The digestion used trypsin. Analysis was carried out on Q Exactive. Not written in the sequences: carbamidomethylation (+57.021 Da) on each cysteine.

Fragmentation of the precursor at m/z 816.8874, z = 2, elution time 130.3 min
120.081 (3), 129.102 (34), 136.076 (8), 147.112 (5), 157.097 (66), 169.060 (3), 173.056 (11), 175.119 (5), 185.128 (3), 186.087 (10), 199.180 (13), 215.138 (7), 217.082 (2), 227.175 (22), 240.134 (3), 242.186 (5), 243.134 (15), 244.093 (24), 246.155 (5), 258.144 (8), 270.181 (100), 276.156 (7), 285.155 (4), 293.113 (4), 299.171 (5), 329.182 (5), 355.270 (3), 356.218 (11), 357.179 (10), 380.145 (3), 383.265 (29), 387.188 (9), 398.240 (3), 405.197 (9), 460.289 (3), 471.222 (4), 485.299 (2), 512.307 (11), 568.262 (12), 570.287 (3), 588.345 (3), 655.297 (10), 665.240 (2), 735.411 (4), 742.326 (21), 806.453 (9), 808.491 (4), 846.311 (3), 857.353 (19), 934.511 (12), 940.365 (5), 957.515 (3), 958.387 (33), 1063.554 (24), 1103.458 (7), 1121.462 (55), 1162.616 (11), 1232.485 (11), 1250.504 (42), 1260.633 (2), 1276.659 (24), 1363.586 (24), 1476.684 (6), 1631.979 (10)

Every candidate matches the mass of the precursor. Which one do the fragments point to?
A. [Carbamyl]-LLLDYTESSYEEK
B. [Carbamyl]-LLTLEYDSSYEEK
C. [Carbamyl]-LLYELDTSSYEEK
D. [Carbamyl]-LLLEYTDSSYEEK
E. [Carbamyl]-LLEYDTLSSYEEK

[Carbamyl]-LLLEYTDSSYEEK, listed as D.

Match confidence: 0.90
Assignments: 270.18 [b2]; 157.10 [b1]; 1121.46 [y9]; 1250.50 [y10]; 129.10 [a1]; 383.27 [b3]; 1363.59 [y11]; 227.18 [int LL]; 742.33 [y6]; 857.35 [y7]; 243.13 [int LE]; 199.18 [int LL-CO]; 568.26 [y4]; 1232.49 [y10-H2O]; 512.31 [b4]; 356.22 [int LLE]; 655.30 [y5]; 405.20 [y3]; 387.19 [y3-H2O]; 136.08 [Y immonium]; 258.14 [y2-H2O]; 276.16 [y2]; 215.14 [int LE-CO]; 1103.46 [y9-H2O]; 1476.68 [y12]; 147.11 [y1]; 242.19 [a2]; 293.11 [int EY]; 380.15 [int YTD]; 355.27 [a3]; 217.08 [int TD]